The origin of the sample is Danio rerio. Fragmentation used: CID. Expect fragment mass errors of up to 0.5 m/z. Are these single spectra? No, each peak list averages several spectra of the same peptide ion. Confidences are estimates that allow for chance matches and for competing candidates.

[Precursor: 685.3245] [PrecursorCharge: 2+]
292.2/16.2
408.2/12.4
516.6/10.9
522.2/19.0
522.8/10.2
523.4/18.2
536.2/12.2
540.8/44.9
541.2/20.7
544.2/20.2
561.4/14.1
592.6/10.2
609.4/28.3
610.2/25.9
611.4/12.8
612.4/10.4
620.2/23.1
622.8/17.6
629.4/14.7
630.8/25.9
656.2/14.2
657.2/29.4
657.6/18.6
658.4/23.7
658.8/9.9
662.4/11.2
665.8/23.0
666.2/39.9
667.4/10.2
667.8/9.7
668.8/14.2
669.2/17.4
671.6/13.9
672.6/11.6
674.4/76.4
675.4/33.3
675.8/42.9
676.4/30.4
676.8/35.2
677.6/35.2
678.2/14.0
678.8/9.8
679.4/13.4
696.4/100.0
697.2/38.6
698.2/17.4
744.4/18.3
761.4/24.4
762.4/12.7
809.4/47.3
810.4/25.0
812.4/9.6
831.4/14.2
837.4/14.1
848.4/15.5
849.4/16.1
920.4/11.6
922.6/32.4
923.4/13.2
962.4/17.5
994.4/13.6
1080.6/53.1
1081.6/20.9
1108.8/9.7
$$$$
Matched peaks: y3 at 408.2, y4 at 522.2, y5 at 609.4, y6 at 696.4, y7 at 809.4, y8 at 922.6, b5 at 561.4, b6 at 674.4, b7 at 761.4, b8 at 848.4, b7-NH3 at 744.4, b6 M+1 at 675.4, b7 M+1 at 762.4, y7 M+1 at 810.4, y8 M+1 at 923.4
Possible sequences:
#1 NFDALISSNC(cam)TK (prob. 0.99)
Mods: carbamidomethylation on C10 | Chemical formula: C57H92N16O21S | Calculated monoisotopic mass: 1368.6344 Da | Bond coverage: 6 of 11 | Residues whose order the peaks leave open: N1-A4, C10-K12